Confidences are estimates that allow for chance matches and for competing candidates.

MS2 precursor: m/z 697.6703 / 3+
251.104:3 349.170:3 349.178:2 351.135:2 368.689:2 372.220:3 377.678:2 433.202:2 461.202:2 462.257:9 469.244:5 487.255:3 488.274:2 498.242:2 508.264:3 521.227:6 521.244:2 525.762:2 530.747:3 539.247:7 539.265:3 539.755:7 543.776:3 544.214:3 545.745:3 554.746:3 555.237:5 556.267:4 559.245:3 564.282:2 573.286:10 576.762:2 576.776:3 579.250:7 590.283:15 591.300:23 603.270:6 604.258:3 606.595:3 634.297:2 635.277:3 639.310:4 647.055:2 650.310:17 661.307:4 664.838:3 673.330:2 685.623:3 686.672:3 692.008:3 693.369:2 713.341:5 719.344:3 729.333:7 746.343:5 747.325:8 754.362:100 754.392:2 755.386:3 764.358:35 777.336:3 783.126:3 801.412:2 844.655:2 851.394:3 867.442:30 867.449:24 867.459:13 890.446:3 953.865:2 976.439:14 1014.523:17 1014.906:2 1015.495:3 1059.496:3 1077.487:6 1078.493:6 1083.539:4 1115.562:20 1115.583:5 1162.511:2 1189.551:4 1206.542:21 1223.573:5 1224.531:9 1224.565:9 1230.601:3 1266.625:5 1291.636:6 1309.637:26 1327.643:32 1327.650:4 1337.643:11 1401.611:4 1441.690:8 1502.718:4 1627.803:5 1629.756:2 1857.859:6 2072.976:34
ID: GKDVSYNPDTFIYEIDSK (99%)
Precursor neutral mass: 2089.989 Da; Stretches of unproven order: G1-S5, S17-K18
Fragment assignments: 349.17 y3+ | 462.26 y4+ | 591.30 y5+ | 754.36 y6+ | 867.45 y7+ | 1014.52 y8+ | 1115.56 y9+ | 1230.60 y10+ | 1327.64 y11+ | 1441.69 y12+ | 487.26 b5+ | 650.31 b6+ | 764.36 b7+ | 976.44 b9+ | 1077.49 b10+ | 539.25 b10++ | 1224.57 b11+ | 1337.64 b12+ | 1629.76 b14+ | 1857.86 b16+ | 573.29 y5-H2O+ | 1309.64 y11-H2O+ | 469.24 b5-H2O+ | 746.34 b7-H2O+ | 747.33 b7-NH3+ | 1206.54 b11-H2O+ | 251.10 internal SY | 461.20 internal PDTF | 521.23 internal YEID | 1078.49 b10+ iso1

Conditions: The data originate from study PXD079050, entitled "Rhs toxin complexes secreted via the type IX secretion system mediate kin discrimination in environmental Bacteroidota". Biological source: Chryseobacterium nematophagum. The protease used was trypsin. Source instrument: timsTOF HT.